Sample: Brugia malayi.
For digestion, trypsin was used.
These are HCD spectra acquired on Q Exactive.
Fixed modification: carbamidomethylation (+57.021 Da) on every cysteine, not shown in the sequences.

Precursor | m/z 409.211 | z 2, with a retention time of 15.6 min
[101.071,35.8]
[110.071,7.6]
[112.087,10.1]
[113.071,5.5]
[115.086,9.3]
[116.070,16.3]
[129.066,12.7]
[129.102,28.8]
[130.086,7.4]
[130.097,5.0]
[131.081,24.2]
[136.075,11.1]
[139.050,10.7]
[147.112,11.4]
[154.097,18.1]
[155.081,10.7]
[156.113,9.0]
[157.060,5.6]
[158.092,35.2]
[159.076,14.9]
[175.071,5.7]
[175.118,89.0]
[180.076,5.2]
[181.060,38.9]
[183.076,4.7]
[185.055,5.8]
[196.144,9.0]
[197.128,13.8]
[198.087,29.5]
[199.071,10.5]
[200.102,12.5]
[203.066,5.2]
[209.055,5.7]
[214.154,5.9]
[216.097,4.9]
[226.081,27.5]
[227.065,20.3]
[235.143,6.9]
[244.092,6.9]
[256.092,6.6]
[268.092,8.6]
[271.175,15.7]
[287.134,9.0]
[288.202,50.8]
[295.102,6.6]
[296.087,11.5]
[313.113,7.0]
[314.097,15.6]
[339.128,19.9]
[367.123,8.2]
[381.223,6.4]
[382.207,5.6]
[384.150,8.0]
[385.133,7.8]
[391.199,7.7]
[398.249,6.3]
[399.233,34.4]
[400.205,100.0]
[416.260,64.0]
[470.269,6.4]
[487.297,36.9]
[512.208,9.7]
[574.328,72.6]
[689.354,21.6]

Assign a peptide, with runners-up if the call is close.
1. QDSAQIR [99%]

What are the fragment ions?
p-H2O++ 400.205
y1 175.118
y5 574.328
y3 416.260
y2 288.202
y4 487.297
a1 101.071
y1-NH3 158.092
y3-NH3 399.233
b2-H2O 226.081
SA-CO internal 131.081
y6 689.354
b2-NH3 227.065
y2-NH3 271.175
b3-NH3 314.097
SA internal 159.076
AQ internal 200.102
imm. R-NH3 112.087
b5-H2O 512.208
SAQ internal 287.134
b4-H2O 384.150
b4-NH3 385.133
b3-H2O 313.113
b2 244.092
y4-NH3 470.269
y3-H2O 398.249
DS-H2O internal 185.055
DS-CO internal 175.071
DS internal 203.066
a2 216.097